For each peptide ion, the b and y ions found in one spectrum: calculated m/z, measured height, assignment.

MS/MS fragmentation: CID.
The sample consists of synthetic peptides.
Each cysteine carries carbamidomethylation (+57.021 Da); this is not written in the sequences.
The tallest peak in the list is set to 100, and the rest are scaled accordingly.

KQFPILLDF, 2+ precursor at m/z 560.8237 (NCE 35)
166.086 5 y1+
257.161 2 b2+
281.113 53 y2+
364.229 2 b6++
394.197 18 y3+
404.229 23 b3+
420.771 15 b7++
478.284 31 b8++
501.282 2 b4+
507.281 20 y4+
614.366 29 b5+
717.418 28 y6+
727.450 42 b6+
840.534 100 b7+
864.487 8 y7+
955.561 38 b8+

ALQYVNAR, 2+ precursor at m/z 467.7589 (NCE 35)
175.119 3 y1+
185.128 18 b2+
246.156 6 y2+
313.187 29 b3+
360.199 27 y3+
375.698 100 y6++
432.240 5 y7++
459.267 45 y4+
476.250 9 b4+
575.319 15 b5+
622.331 93 y5+
689.362 3 b6+
750.389 46 y6+
760.399 2 b7+

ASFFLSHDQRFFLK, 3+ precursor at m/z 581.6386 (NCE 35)
260.197 2 y2+
306.145 3 b3+
355.721 1 y5++
407.265 1 y3+
419.750 86 y6++
453.213 3 b4+
477.264 5 y7++
517.241 4 b9++
545.793 10 y8++
554.334 4 y4+
566.297 3 b5+
589.309 16 y9++
595.291 1 b10++
645.851 54 y10++
668.825 3 b11++
710.435 6 y5+
719.385 100 y11++
742.359 7 b12++
790.388 3 b7+
792.920 95 y12++
798.902 26 b13++
836.436 20 y13++
838.493 3 y6+
905.415 42 b8+
953.520 1 y7+

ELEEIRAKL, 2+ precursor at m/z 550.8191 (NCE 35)
243.134 25 b2+
244.171 2 y4++
260.197 16 y2+
300.713 3 y5++
331.234 12 y3+
365.235 19 y6++
372.177 15 b3+
421.224 35 b7++
429.756 50 y7++
485.272 100 b8++
486.298 53 y8++
487.335 70 y4+
501.219 16 b4+
600.419 70 y5+
614.303 4 b5+
729.462 73 y6+
770.404 14 b6+
841.441 20 b7+
858.504 94 y7+
969.536 8 b8+
971.588 1 y8+

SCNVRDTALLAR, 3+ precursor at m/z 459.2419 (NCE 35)
175.119 4 y1+
236.666 4 y4++
246.156 12 y2+
248.070 15 b2+
272.184 2 y5++
309.145 4 b5++
322.708 2 y6++
359.240 31 y3+
362.113 3 b3+
366.658 5 b6++
380.222 1 y7++
417.182 13 b7++
452.701 53 b8++
472.324 40 y4+
507.806 14 y9++
509.243 14 b9++
543.361 15 y5+
564.828 100 y10++
565.785 38 b10++
601.303 1 b11++
617.282 3 b5+
644.409 6 y6+
732.309 1 b6+
759.436 3 y7+
833.357 1 b7+
904.394 5 b8+
1017.478 1 b9+

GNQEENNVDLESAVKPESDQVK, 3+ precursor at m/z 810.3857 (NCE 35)
300.130 2 b3+
374.240 1 y3+
401.701 1 y7++
429.173 6 b4+
465.748 11 y8++
550.801 2 y10++
558.215 3 b5+
576.299 2 y5+
594.317 7 y11++
658.838 8 y12++
672.258 2 b6+
705.341 2 y6+
715.380 8 y13++
772.894 52 y14++
786.301 4 b7+
802.394 12 y7+
822.428 25 y15++
879.449 30 y16++
885.370 2 b8+
927.429 3 b17++
930.489 3 y8+
936.471 68 y17++
1000.992 100 y18++
1029.557 1 y9+
1065.513 93 y19++
1113.481 1 b10+
1129.543 7 y20++
1499.661 1 b14+

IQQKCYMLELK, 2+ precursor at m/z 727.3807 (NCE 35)
242.150 19 b2+
260.197 25 y2+
370.208 13 b3+
389.239 9 y3+
476.723 3 b7++
478.733 1 y7++
498.303 4 b4+
502.324 20 y4+
533.265 5 b8++
542.780 5 y8++
597.786 36 b9++
606.809 24 y9++
633.364 18 y5+
654.328 6 b10++
658.334 11 b5+
670.839 17 y10++
796.427 29 y6+
821.397 8 b6+
952.438 15 b7+
956.458 100 y7+
1065.522 18 b8+
1084.553 62 y8+
1194.565 55 b9+
1212.612 78 y9+
1307.649 20 b10+

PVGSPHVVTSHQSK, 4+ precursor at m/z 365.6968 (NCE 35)
147.113 4 y1+
167.092 1 y4+++
181.605 3 y3++
197.128 15 b2+
229.786 2 y6+++
234.145 6 y2+
250.135 7 y4++
254.150 5 b3+
262.808 3 y7+++
288.150 100 b6++
293.651 5 y5++
295.831 6 y8+++
337.685 35 b7++
341.182 19 b4+
344.175 32 y6++
373.868 22 y10+++
387.219 7 b8++
393.709 18 y7++
402.879 3 y11+++
409.547 15 b12+++
421.886 45 y12+++
437.743 6 b9++
438.235 19 b5+
443.243 22 y8++
454.909 26 y13+++
481.259 3 b10++
499.262 13 y4+
511.773 35 y9++
549.788 2 b11++
560.299 16 y10++
575.294 4 b6+
586.294 4 y5+
603.815 3 y11++
632.326 12 y12++
687.342 9 y6+
786.410 1 y7+

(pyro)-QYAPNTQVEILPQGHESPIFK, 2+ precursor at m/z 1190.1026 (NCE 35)
504.318 4 y4+
557.235 1 b5+
591.350 5 y5+
658.283 7 b6+
720.393 2 y6+
747.901 1 y13++
786.342 4 b7+
857.452 3 y7+
861.465 2 y15++
885.410 25 b8+
911.989 3 y16++
914.473 7 y8+
1014.453 7 b9+
1017.536 24 y18++
1042.532 1 y9+
1043.516 1 b19++
1053.055 5 y19++
1127.537 4 b10+
1139.584 100 y10+
1240.621 2 b11+
1252.668 37 y11+
1365.753 10 y12+
1494.795 16 y13+
1593.864 9 y14+
1659.812 1 b15+
1721.922 1 y15+
1788.855 3 b16+
1875.887 3 b17+

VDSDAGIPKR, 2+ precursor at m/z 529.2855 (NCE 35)
175.119 6 y1+
215.103 9 b2+
302.135 3 b3+
303.214 3 y2+
321.208 16 y6++
378.722 3 y7++
400.267 86 y3+
417.162 12 b4+
422.238 100 y8++
442.230 1 b9++
479.751 24 y9++
488.199 5 b5+
513.351 9 y4+
545.220 4 b6+
570.372 41 y5+
641.409 38 y6+
658.304 14 b7+
756.436 9 y7+
843.468 17 y8+
958.495 4 y9+

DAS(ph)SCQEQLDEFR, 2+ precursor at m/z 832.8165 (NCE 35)
322.187 28 y2+
354.070 6 b3+
404.203 2 y6++
441.102 26 b4+
451.230 26 y3+
468.725 3 y7++
532.754 3 y8++
566.257 86 y4+
601.132 4 b5+
612.769 4 y9++
656.285 22 y10++
679.341 55 y5+
729.191 11 b6+
739.784 29 y11++
775.303 100 y12++
807.400 35 y6+
858.234 6 b7+
936.442 27 y7+
986.292 12 b8+
1064.501 20 y8+
1099.376 13 b9+
1214.403 12 b10+
1224.531 9 y9+
1311.563 12 y10+
1343.446 8 b11+
1490.514 8 b12+